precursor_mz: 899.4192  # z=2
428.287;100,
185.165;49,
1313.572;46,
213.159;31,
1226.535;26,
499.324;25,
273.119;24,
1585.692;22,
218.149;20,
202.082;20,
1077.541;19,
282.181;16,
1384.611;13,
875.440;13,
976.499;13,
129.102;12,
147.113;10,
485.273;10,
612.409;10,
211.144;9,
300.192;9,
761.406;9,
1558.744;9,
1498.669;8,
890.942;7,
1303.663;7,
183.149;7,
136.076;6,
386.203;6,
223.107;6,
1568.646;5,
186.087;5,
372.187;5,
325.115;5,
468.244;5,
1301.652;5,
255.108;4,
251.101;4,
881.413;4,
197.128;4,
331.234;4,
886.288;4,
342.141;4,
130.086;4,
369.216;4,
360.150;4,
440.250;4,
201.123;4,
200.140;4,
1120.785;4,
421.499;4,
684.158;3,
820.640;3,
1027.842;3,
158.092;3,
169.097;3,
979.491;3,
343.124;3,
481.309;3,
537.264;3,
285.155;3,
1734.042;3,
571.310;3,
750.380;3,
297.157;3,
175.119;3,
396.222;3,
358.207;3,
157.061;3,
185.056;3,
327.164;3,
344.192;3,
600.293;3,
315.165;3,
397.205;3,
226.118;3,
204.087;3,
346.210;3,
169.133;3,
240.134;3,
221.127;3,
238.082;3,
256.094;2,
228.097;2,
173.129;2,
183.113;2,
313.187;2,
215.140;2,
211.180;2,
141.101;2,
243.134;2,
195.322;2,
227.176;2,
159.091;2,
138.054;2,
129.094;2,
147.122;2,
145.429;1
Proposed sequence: VISNASC[+45.9877]TTNC[+45.9877]LAPLAK (99%)
Modified residues: methylthio (MMTS) blocking on C7 and methylthio (MMTS) blocking on C11
Monoisotopic mass: 1796.8293 Da
Explained intensity: 75%
Backbone bonds with an ion: 15 of 16
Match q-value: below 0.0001
Source protein: Glyceraldehyde-3-phosphate dehydrogenase (LOC103516640, A0A1S4EKC4)
Species: Diaphorina citri
Annotation:
129.102	y1-H2O
130.086	y1-NH3
141.101	internal-AP-CO
147.113	y1
158.092	internal-NA-CO
169.097	internal-AP
183.149	internal-PL-CO
185.165	a2
186.087	internal-NA
200.140	y2-H2O
201.123	y2-NH3
202.082	internal-SN
211.144	internal-PL
213.159	b2
218.149	y2
255.108	internal-SNA-H2O
273.119	internal-SNA
282.181	b3-H2O
297.157	internal-ISN-H2O
300.192	b3
315.165	internal-ISN
331.234	y3
360.150	internal-SNAS
386.203	internal-ISNA
396.222	b4-H2O
397.205	b4-NH3
428.287	y4
468.244	b5-NH3
485.273	b5
499.324	y5
612.409	y6
761.406	y7
875.440	y8
976.499	y9
1077.541	y10
1226.535	y11
1313.572	y12
1384.611	y13
1568.646	y15-NH3
1585.692	y15

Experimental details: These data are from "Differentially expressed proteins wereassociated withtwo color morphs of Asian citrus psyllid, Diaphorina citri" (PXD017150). The sample was prepared from Diaphorina citri. Whole psyllids cryoground, TCA/acetone precipitation, urea/TEAB resuspension, DTT reduction, MMTS alkylation, trypsin digestion, MCX SPE cleanup; LC-MS/MS on a Q Exactive. Protease used: trypsin. Note that the instrument was Q Exactive.